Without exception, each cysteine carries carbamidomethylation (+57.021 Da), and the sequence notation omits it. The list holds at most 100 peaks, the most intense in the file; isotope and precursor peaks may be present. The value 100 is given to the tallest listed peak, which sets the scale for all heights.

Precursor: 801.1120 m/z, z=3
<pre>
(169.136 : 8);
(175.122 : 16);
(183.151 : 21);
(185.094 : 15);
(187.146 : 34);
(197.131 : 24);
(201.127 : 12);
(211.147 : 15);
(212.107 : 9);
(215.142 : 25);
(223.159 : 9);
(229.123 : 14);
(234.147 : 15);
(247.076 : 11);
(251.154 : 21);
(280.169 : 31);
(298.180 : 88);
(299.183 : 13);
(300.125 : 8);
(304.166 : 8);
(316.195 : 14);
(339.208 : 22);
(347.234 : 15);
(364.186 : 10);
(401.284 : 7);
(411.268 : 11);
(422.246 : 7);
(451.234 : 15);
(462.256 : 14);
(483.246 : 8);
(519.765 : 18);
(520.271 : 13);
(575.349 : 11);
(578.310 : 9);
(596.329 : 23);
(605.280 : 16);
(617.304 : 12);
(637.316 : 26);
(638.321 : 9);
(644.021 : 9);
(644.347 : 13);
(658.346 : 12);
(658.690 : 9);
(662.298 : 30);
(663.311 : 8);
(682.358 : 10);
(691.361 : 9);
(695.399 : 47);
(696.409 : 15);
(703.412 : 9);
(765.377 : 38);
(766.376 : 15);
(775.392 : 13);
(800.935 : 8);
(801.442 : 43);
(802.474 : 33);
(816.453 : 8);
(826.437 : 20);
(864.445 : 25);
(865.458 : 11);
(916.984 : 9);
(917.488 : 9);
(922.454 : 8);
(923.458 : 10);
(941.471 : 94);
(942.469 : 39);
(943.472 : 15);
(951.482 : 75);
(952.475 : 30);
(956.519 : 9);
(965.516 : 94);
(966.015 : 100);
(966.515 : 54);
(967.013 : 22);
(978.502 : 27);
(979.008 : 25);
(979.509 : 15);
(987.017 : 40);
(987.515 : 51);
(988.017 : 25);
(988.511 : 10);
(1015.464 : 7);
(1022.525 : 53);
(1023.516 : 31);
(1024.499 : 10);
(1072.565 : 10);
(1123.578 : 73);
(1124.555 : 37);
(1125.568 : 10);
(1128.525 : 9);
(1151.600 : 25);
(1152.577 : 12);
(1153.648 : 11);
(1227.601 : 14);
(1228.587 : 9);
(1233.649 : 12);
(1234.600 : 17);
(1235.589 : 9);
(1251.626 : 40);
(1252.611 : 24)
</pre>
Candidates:
  LTTLPSDFCGLTHLVK[Carbamyl]LDLSK [30%]
Measured neutral mass: 2400.314 Da
Interpreted peaks: 234.147 [y2] | 347.234 [y3] | 462.256 [y4] | 575.349 [y5] | 987.017 [y17^2] | 215.142 [b2] | 316.195 [b3] | 978.502 [y17-NH3^2] | 197.131 [b2-H2O] | 298.180 [b3-H2O] | 411.268 [b4-H2O] | 187.146 [a2] | 299.183 [b3-H2O+i] | 979.008 [y17-NH3^2+i] | 979.509 [y17-NH3^2+2i] | 987.515 [y17^2+i] | 988.017 [y17^2+2i] | 988.511 [y17^2+3i]

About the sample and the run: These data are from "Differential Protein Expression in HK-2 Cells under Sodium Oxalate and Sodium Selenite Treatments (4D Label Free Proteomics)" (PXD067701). Species of origin: Homo sapiens. The sample: strain: HK-2; material: cells; treatment: sodium oxalate. Proteolysis was carried out with trypsin. Spectra from Q Exactive, fragmentation method HCD.